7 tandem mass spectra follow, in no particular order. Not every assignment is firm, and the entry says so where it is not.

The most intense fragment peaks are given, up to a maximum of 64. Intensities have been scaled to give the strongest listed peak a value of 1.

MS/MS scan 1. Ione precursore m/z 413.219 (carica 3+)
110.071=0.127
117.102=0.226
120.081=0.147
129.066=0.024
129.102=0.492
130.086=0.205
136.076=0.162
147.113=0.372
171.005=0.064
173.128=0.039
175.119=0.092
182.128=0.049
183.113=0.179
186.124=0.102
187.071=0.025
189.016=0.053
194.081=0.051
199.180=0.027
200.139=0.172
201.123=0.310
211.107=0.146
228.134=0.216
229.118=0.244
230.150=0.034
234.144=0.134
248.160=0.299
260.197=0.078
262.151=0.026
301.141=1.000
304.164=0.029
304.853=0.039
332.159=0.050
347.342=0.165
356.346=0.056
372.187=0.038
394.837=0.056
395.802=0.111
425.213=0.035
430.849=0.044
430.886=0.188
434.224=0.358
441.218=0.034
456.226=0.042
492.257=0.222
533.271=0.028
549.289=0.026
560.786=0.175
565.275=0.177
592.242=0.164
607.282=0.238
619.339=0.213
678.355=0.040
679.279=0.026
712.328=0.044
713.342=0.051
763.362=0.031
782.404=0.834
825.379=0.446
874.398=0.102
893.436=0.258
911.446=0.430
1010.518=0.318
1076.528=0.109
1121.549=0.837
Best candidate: VQVEYK[Carbamidomethyl]GETK
Probability correct: 75%
Runners-up: another sequence or form (confidence 25%)
Fragment matches: {"1121.549": "y9-NH3", "782.404": "y6", "129.102": "y1-H2O", "911.446": "y7", "147.113": "y1", "434.224": "y4", "1010.518": "y8", "201.123": "internal VE-CO", "248.160": "y2", "893.436": "y7-H2O", "229.118": "internal VE", "228.134": "b2", "619.339": "y5", "130.086": "y1-NH3", "560.786": "y9-H2O^2+", "200.139": "a2", "136.076": "immonium Y", "211.107": "b2-NH3", "456.226": "y7^2+", "372.187": "internal K[Carbamidomethyl]GE", "230.150": "y2-H2O", "187.071": "internal GE"}

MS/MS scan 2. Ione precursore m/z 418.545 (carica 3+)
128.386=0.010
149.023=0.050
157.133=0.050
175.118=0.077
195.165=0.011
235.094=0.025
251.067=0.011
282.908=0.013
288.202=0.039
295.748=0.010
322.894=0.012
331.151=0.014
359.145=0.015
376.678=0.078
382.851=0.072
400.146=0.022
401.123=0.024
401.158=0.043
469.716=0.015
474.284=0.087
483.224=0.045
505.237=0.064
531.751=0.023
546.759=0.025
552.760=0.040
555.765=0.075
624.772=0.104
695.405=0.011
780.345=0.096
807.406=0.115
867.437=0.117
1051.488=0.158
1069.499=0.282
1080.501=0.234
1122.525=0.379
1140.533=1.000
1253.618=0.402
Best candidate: LASDLLEWIR with a calcium ion in place of two protons (+37.947 Da) (unlocalised)
Probability correct: 90%
Fragment matches: {"1140.533": "y9", "1253.618": "precursor", "1122.525": "y9-H2O", "1069.499": "y8", "1051.488": "y8-H2O", "867.437": "y6", "780.345": "b7", "474.284": "y3", "175.118": "y1", "157.133": "a2", "483.224": "y7-NH3^2+", "288.202": "y2"}

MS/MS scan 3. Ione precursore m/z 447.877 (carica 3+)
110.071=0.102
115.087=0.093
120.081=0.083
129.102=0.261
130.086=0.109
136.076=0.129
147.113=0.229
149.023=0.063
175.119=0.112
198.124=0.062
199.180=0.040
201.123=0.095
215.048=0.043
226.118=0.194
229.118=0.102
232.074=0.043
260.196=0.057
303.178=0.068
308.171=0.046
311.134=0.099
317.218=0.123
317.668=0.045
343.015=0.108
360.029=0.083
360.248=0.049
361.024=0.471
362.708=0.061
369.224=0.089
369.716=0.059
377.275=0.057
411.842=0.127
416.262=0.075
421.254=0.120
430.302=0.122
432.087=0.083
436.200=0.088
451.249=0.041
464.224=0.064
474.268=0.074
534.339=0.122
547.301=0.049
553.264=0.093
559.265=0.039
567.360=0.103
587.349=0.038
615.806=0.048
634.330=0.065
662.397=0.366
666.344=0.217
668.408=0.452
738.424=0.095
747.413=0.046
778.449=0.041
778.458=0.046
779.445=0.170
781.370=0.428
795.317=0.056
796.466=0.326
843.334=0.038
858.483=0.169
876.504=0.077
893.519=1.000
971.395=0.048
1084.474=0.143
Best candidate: EKLQEEMLQR plus a calcium ion in place of two protons (+37.947 Da), site not determined
Probability correct: 40%
Runners-up: another sequence or form (confidence 60%)
Fragment matches: {"1084.474": "y8", "175.119": "y1", "416.262": "y3", "303.178": "y2", "795.317": "b6", "547.301": "y4", "971.395": "y7", "843.334": "y6"}

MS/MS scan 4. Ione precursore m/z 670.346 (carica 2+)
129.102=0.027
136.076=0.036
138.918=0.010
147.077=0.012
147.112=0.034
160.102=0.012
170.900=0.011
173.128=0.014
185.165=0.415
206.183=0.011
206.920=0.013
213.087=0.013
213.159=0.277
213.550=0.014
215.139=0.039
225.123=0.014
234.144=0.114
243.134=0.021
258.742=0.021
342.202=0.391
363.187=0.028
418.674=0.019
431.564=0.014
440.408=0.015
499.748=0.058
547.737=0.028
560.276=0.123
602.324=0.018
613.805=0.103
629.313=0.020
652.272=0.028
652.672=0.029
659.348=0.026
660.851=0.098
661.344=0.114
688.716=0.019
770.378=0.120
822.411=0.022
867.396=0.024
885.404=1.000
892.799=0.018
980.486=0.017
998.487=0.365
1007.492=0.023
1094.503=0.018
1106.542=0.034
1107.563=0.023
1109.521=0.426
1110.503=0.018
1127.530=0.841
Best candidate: LVEIN[Deamidated]GHNVESK
Probability correct: 99%
Calculated mass: 1338.6779 Da; Explained intensity: 86%
Fragment matches: {"885.404": "y8", "1127.530": "y10", "1109.521": "y10-H2O", "185.165": "a2", "342.202": "b3", "998.487": "y9", "213.159": "b2", "770.378": "y7", "661.344": "precursor-H2O^2+", "234.144": "y2", "613.805": "y11^2+", "499.748": "y9^2+", "215.139": "internal EI-CO", "1106.542": "b10", "147.112": "y1", "363.187": "y3", "129.102": "y1-H2O", "867.396": "y8-H2O", "243.134": "internal EI", "1110.503": "y10-NH3", "980.486": "y9-H2O", "225.123": "internal EI-H2O"}

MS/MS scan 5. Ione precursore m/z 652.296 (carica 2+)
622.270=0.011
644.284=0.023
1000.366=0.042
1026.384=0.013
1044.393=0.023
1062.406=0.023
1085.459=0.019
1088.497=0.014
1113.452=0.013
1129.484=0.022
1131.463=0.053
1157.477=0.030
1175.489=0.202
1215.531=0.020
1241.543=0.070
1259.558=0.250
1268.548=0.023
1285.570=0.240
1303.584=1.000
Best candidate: TNAENEFVTIK with a calcium ion in place of two protons (+37.947 Da); the site is not settled
Probability correct: 40%
Runners-up: another sequence or form (confidence 60%)
Fragment matches: {"1303.584": "precursor", "1157.477": "b10", "1044.393": "b9", "1129.484": "a10", "1088.497": "y9", "1026.384": "b9-H2O"}

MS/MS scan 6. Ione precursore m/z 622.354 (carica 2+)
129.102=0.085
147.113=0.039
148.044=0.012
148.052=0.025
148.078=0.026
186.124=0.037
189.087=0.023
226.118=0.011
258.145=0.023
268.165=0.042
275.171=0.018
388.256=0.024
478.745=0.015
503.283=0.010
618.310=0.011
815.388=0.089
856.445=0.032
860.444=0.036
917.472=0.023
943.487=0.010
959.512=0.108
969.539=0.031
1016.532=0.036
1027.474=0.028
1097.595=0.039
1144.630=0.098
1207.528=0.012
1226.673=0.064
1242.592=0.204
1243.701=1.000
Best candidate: VK[Carbamidomethyl]VNKDDIQK
Probability correct: 60%
Runners-up: [Carbamidomethyl]-VKVNKDDIQK (confidence 10%); another sequence or form (confidence 30%)
These differ only in where the modification sits.
Fragment matches for the first candidate: {"1243.701": "precursor", "959.512": "y8", "1144.630": "y9", "129.102": "y1-H2O", "268.165": "b2-NH3", "1097.595": "b9", "147.113": "y1", "860.444": "y7", "856.445": "b7", "969.539": "b8", "388.256": "y3", "258.145": "y2-NH3", "275.171": "y2", "618.310": "y5", "503.283": "y4"}

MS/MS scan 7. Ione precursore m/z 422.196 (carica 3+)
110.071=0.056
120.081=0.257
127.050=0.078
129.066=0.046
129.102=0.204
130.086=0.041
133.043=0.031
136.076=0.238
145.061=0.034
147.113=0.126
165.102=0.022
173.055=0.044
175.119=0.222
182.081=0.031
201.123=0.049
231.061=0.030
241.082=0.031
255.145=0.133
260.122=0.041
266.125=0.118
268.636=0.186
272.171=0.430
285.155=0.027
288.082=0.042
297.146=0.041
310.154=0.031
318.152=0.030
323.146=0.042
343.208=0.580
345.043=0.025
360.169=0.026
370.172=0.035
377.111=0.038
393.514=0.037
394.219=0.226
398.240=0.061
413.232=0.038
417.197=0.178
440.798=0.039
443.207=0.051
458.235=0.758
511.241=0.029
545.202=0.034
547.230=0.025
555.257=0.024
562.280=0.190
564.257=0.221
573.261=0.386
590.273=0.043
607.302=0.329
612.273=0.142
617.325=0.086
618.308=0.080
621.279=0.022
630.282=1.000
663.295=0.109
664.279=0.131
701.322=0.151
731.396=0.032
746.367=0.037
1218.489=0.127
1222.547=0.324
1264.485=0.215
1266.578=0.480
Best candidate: C[Carbamidomethyl]KAGFAGDDAPR
Probability correct: 99%
Calculated mass: 1263.5666 Da; Explained intensity: 51%
Fragment matches: {"630.282": "y6", "458.235": "y4", "343.208": "y3", "272.171": "y2", "573.261": "y5", "120.081": "immonium F", "175.119": "y1", "564.257": "b5", "701.322": "y7", "612.273": "y6-H2O", "255.145": "y2-NH3", "129.066": "internal AG", "173.055": "internal GD", "288.082": "internal GDD", "145.061": "internal GD-CO", "133.043": "a1", "231.061": "internal DD", "318.152": "b6^2+", "360.169": "b3", "547.230": "b5-NH3", "555.257": "y5-H2O"}

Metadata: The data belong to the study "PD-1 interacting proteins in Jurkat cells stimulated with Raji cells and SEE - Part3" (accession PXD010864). Origin (species): Homo sapiens. Affinity purification-mass spectrometry of Twin-Strep-tagged PD-1 expressed in Jurkat T cells to define the PD-1 interactome after contact with Raji B cells, with or without PD-L1 and the superantigen SEE. Cells were lysed before or 2 and 5 min after contact, with untagged PD-1 Jurkat cells as specificity controls, in three biological replicates. The runs here are peak lists from data-dependent runs used for spectral library building. Protein cleavage by trypsin. Analysis was carried out on Orbitrap Fusion Lumos. Where isotope peaks gave a fragment's charge, it was converted to its singly charged m/z.